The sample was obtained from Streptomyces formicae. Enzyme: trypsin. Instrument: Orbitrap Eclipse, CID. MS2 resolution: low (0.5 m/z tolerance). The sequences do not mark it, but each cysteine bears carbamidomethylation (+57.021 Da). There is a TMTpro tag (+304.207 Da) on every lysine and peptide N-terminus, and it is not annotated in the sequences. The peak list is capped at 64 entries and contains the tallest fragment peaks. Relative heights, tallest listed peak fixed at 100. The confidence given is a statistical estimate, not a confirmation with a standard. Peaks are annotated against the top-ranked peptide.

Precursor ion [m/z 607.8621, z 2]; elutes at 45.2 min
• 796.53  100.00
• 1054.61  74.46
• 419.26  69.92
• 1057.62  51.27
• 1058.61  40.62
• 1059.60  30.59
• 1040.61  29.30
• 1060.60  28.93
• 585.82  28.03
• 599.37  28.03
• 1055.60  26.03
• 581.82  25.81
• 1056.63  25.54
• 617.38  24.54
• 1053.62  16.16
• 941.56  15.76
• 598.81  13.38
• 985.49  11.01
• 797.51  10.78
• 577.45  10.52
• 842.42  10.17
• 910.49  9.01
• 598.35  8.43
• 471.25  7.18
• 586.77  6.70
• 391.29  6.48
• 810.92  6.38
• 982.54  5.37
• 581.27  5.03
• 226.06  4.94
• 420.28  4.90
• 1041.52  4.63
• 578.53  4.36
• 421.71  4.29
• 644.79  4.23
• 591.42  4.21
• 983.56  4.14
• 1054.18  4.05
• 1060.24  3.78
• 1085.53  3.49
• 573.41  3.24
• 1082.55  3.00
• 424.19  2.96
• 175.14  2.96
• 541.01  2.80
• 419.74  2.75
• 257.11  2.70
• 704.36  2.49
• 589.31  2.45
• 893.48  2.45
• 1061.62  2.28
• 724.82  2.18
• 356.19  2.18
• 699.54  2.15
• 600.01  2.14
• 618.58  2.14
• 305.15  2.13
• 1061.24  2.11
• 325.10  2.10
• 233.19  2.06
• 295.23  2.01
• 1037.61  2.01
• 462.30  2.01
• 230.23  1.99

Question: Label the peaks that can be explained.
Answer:
y1 +R	175.14
y5	598.35
y6 +T	699.54
y7 +P	796.53
b1 +N	419.26
b3 +PT	617.38
b5 +PQ	842.42
b6 +V	941.56
b7 +V	1040.61
y2-NH3	257.11
y3-NH3	356.19
y5-NH3	581.27
a1	391.29
a3	589.31
p-H2O++	598.81
y7 iso1	797.51
b7 iso1	1041.52

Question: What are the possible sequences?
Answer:
#1 NPTPQVVR (prob. 99%)

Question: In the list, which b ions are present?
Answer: b1, b3, b5, b6 and b7.

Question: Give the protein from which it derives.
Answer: Regulatory protein (KY5_0675, A0A291Q2E2), residues 190 to 197.

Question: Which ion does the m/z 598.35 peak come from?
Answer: m/z 598.35 is y5: the last 5 residues (PQVVR), charge 1+.